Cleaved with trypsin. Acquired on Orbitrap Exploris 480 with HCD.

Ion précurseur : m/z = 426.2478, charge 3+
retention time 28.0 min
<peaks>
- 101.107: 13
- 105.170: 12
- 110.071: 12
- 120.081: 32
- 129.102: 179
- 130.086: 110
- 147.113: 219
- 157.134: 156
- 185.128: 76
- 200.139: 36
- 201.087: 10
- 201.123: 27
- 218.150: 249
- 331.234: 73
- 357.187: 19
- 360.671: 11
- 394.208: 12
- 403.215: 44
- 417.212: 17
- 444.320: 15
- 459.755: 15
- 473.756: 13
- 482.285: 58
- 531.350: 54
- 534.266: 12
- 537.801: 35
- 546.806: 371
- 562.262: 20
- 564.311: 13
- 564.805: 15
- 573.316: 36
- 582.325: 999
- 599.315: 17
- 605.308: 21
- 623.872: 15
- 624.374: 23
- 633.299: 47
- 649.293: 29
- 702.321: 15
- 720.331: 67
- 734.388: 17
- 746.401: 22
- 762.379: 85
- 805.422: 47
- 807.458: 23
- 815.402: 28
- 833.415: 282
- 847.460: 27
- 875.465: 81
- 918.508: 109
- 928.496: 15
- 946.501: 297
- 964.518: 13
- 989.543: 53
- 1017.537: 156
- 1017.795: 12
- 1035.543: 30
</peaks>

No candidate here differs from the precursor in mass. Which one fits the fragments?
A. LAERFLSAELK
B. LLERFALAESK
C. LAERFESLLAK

The answer is C, LAERFESLLAK.

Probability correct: 99%
Fragment ions: 582.325 y10++; 546.806 y9++; 946.501 b8; 833.415 b7; 218.150 y2; 147.113 y1; 129.102 y1-H2O; 157.134 a2; 130.086 y1-NH3; 918.508 a8; 185.128 b2; 331.234 y3; 482.285 y8++; 531.350 y5; 805.422 a7; 200.139 y2-H2O; 573.316 y10-H2O++; 537.801 y9-H2O++; 120.081 immonium F; 815.402 b7-H2O; 201.123 y2-NH3; 807.458 y7; 562.262 int(ERFE); 357.187 int(AER); 417.212 b7++; 444.320 y4; 928.496 b8-H2O; 473.756 b8++; 101.107 immonium K; 201.087 int(AE)